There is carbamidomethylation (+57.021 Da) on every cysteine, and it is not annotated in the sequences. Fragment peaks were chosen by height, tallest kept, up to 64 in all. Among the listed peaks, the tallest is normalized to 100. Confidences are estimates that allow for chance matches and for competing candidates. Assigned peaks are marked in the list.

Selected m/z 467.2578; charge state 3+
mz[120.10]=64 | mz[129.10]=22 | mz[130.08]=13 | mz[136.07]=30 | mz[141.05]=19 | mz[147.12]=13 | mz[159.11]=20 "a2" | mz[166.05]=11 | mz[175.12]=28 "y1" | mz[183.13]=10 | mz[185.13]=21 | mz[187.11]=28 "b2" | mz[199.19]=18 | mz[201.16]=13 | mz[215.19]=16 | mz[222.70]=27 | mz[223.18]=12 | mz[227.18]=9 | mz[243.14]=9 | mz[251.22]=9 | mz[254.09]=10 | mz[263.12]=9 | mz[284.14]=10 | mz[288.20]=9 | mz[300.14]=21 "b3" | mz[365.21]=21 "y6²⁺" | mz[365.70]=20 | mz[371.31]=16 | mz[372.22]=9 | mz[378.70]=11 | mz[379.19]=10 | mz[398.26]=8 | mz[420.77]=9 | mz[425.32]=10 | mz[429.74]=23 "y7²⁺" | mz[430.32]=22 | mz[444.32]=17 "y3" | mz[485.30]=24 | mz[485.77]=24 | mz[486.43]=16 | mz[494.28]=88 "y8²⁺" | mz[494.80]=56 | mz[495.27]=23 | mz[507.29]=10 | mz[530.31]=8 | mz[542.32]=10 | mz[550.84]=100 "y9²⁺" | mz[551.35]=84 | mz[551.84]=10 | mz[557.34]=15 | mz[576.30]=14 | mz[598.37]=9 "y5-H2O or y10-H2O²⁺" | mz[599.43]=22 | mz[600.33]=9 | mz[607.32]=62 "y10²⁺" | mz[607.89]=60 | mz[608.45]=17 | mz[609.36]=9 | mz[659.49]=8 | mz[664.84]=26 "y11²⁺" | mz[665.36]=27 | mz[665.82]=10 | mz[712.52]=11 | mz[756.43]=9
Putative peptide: ADLLEELGDLRR
Posterior probability: 99%
Modified residues: none | Chemical formula: C59H102N18O21 | Calculated mass: 1398.7467 Da | Precursor mass error: +3.5 ppm | Share of listed intensity explained: 32% | Source protein: ATP-dependent DNA helicase Hel308 (hel308, A9A311) | Organism: Nitrosopumilus maritimus | Residues the ladder does not order: L7-D9, L10-R11

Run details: The specimen is from Nitrosopumilus maritimus SCM1. Recorded for this sample: strain: SCM1; material: whole cells; medium: trace metal clean medium with 1 mM ammonia. The peptides come from proteins digested with trypsin. Instrument for these spectra: Orbitrap Fusion. The fragment scans are low resolution (about ±0.5 m/z).